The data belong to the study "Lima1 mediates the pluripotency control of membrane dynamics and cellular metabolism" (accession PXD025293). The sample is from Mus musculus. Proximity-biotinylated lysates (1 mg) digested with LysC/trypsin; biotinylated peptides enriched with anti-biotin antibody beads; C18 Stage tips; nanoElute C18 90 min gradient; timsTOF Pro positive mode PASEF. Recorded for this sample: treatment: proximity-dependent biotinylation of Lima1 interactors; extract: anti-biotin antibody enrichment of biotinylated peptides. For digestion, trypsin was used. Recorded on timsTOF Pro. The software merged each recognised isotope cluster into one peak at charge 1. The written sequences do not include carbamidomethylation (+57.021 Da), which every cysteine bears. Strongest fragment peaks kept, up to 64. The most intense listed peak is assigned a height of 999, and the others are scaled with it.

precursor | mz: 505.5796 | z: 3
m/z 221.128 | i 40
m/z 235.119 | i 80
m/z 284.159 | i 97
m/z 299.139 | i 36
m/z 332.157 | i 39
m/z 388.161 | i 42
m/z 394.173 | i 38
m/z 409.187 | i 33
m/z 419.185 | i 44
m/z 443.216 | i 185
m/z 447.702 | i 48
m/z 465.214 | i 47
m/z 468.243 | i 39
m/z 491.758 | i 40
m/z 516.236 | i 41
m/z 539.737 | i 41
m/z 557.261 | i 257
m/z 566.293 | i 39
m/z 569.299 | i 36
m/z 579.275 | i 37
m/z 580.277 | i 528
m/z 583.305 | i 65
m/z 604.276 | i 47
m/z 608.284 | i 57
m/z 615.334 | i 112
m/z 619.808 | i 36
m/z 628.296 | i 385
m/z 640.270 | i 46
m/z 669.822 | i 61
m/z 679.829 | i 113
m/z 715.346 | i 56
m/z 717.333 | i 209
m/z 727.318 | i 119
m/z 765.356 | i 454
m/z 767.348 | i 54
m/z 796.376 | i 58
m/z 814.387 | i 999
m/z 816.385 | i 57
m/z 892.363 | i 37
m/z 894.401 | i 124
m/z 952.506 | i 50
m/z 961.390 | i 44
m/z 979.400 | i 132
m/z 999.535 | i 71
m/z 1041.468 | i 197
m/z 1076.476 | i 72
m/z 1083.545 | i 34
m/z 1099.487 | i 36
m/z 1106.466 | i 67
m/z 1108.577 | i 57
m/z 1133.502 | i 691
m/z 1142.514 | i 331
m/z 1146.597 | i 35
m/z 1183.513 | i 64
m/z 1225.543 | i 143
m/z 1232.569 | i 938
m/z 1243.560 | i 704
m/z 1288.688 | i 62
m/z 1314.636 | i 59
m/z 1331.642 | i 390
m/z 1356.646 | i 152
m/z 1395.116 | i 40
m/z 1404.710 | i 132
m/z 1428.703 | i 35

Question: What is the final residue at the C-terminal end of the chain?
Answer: Residue: arginine (R).

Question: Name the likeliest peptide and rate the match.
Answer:
1. GTITTFEHAHNMR (confidence 95%)

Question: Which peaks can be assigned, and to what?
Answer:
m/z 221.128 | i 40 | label ?
m/z 235.119 | i 80 | label ?
m/z 284.159 | i 97 | label ?
m/z 299.139 | i 36 | label ?
m/z 332.157 | i 39 | label ?
m/z 388.161 | i 42 | label ?
m/z 394.173 | i 38 | label ?
m/z 409.187 | i 33 | label ?
m/z 419.185 | i 44 | label ?
m/z 443.216 | i 185 | label ?
m/z 447.702 | i 48 | label y7++
m/z 465.214 | i 47 | label ?
m/z 468.243 | i 39 | label ?
m/z 491.758 | i 40 | label ?
m/z 516.236 | i 41 | label ?
m/z 539.737 | i 41 | label ?
m/z 557.261 | i 257 | label y4+
m/z 566.293 | i 39 | label ?
m/z 569.299 | i 36 | label ?
m/z 579.275 | i 37 | label ?
m/z 580.277 | i 528 | label ?
m/z 583.305 | i 65 | label ?
m/z 604.276 | i 47 | label ?
m/z 608.284 | i 57 | label ?
m/z 615.334 | i 112 | label ?
m/z 619.808 | i 36 | label ?
m/z 628.296 | i 385 | label y5+
m/z 640.270 | i 46 | label ?
m/z 669.822 | i 61 | label y11-H2O++
m/z 679.829 | i 113 | label ?
m/z 715.346 | i 56 | label ?
m/z 717.333 | i 209 | label ?
m/z 727.318 | i 119 | label ?
m/z 765.356 | i 454 | label y6+
m/z 767.348 | i 54 | label ?
m/z 796.376 | i 58 | label ?
m/z 814.387 | i 999 | label ?
m/z 816.385 | i 57 | label ?
m/z 892.363 | i 37 | label ?
m/z 894.401 | i 124 | label y7+
m/z 952.506 | i 50 | label ?
m/z 961.390 | i 44 | label ?
m/z 979.400 | i 132 | label ?
m/z 999.535 | i 71 | label ?
m/z 1041.468 | i 197 | label y8+
m/z 1076.476 | i 72 | label ?
m/z 1083.545 | i 34 | label ?
m/z 1099.487 | i 36 | label ?
m/z 1106.466 | i 67 | label ?
m/z 1108.577 | i 57 | label ?
m/z 1133.502 | i 691 | label ?
m/z 1142.514 | i 331 | label y9+
m/z 1146.597 | i 35 | label ?
m/z 1183.513 | i 64 | label ?
m/z 1225.543 | i 143 | label y10-H2O+
m/z 1232.569 | i 938 | label ?
m/z 1243.560 | i 704 | label y10+
m/z 1288.688 | i 62 | label ?
m/z 1314.636 | i 59 | label ?
m/z 1331.642 | i 390 | label ?
m/z 1356.646 | i 152 | label y11+
m/z 1395.116 | i 40 | label ?
m/z 1404.710 | i 132 | label ?
m/z 1428.703 | i 35 | label ?